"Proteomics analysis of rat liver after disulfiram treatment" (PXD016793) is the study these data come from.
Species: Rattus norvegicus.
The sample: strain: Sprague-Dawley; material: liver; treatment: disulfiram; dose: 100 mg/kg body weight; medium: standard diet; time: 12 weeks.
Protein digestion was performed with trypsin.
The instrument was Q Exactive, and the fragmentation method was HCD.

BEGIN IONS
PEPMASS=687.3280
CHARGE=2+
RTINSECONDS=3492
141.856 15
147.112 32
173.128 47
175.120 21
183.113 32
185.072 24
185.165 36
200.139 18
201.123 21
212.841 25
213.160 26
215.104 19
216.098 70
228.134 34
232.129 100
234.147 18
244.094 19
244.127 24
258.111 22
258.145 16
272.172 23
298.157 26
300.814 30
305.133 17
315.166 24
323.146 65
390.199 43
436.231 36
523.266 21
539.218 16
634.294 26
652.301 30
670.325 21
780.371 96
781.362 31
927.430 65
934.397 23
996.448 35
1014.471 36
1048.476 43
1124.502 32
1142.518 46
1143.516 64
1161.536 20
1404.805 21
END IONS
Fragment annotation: y2 +VN 232.129; b3 +GQH 323.146; b4 +L 436.231; b5 +S 523.266; b6 +E 652.301; b7 +Q 780.371; b8 +F 927.430; b9 +S 1014.471; b10 +Q 1142.518; y2-NH3 215.104; b3-H2O 305.133; b6-H2O 634.294; b9-H2O 996.448; b10-H2O 1124.502; internal LS-CO 173.128; internal LS-H2O 183.113; internal QV-CO 200.139; internal LS 201.123; internal SQ 216.098; internal QV 228.134; internal EQ 258.111; internal SQV 315.166; b10 isotope 1143.516
Proposed peptide: GQHLSEQFSQVN, probability 99%
Modified residues: none; Formula: C58H88N18O21; Calculated mass: 1372.6371 Da; Mass error: +3.1 ppm; Share of listed intensity explained: 63%; Specificity: one end was not made by the enzyme